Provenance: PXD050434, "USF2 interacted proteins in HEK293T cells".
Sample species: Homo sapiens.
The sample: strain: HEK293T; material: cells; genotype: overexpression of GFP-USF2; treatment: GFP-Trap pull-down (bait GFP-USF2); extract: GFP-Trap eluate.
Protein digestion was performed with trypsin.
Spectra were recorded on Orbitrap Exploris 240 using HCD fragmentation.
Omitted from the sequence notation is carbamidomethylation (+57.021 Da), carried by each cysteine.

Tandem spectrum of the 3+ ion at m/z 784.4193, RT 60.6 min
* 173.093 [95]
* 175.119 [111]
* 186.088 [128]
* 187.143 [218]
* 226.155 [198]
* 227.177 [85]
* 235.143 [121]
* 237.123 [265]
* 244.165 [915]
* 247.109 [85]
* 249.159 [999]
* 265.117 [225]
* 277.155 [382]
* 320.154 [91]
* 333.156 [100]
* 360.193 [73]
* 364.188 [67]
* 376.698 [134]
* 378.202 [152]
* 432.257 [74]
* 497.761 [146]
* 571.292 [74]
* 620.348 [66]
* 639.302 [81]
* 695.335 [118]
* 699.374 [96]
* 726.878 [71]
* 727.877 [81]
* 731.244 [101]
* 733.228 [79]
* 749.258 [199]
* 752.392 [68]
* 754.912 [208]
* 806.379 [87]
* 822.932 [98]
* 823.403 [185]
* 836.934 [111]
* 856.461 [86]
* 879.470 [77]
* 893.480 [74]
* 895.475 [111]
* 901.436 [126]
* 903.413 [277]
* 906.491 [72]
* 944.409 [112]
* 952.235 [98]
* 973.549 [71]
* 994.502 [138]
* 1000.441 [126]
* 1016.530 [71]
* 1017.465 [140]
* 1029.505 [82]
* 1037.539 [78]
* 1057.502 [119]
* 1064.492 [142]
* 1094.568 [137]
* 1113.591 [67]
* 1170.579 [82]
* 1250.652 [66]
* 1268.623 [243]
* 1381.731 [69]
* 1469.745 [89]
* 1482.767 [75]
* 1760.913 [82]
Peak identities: 244.165 is y2 +PK, 806.379 is y6, 903.413 is y7 +P, 1017.465 is y8 +N, 856.461 is y15^2+, 277.155 is b2 +IY, 378.202 is b3 +T, 226.155 is y2-H2O, 1000.441 is y8-NH3, 754.912 is y13-H2O^2+, 360.193 is b3-H2O, 249.159 is a2, 364.188 is int(TYV)
Assignment: IYTYVANILIAVNPYFDIPK with an aluminium ion in place of three protons (+23.958 Da) (unlocalised) - 0.40
Measured neutral mass: 2350.236 Da